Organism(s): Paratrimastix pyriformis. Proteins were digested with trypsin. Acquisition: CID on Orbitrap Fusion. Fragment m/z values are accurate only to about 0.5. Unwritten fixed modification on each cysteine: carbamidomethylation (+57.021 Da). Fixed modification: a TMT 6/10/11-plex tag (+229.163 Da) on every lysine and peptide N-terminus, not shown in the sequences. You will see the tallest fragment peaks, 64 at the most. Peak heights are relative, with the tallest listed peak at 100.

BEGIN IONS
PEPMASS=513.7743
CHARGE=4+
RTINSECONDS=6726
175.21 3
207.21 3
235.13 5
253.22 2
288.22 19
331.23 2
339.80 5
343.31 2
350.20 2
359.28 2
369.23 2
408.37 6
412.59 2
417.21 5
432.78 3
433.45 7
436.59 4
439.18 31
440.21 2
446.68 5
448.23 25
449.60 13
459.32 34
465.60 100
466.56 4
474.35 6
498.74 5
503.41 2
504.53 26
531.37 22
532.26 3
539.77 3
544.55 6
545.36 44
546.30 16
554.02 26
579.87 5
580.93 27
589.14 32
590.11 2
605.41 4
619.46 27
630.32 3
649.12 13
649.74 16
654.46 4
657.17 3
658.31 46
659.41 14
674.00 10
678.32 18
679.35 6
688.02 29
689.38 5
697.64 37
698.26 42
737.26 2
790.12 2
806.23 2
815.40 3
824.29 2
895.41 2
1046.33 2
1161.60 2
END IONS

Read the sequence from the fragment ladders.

Precursor: m/z 513.7743; charge: 4+; neutral mass: 2051.068 Da.

Take water plus a proton (19.018) as the start and read the y series from the C-terminus:
y1 175.21: +156.19 = R
y2 288.22: +113.01 = L/I
y3 417.21: +128.99 = E
y4 531.37: +114.16 = N
y5 678.32: +146.95 = F
y6 815.40: +137.08 = H
Going from the last y ion to the whole peptide (MH+): 1236.68 = a gap (residues unknown)

In the b series, reading runs from the N-terminus and begins at a proton (1.007):
b1 343.31: +342.30 = L/I with the terminal +229.16
b2 474.35: +131.04 = M
b3 545.36: +71.01 = A
b4 658.31: +112.95 = L/I

Given the precursor mass, the b ion at 658.31 and the y ion at 815.40 break bonds that are 579.37 apart: a gap (residues unknown)

That gives LMAL<gap 579.37>HFNELR; these steps do not settle the rest. Each L may be isoleucine.

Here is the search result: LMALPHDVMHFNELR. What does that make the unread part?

579.37 Da is PHDVM, whose residues add up to 579.248.
Its calculated mass is 2051.065 Da, and the precursor gives 2051.068.

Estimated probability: 99%
Identified fragments: y1 (175.21), y2 (288.22), y5^2 (339.80), b1 (343.31), y6^2 (408.37), y3 (417.21), b10^3 (459.32), y11^3 (465.60), b2 (474.35), b7^2 (504.53), y4 (531.37), y4 iso1 (532.26), b3 (545.36), b3 iso1 (546.30), b8^2 (554.02), y9^2 (580.93), b13^3 (589.14), b9^2 (619.46), y10^2 (649.74), b4 (658.31), b4 iso1 (659.41), y5 (678.32), y5 iso1 (679.35), b10^2 (688.02), y11^2 (698.26), y13^2 (790.12), y6 (815.40)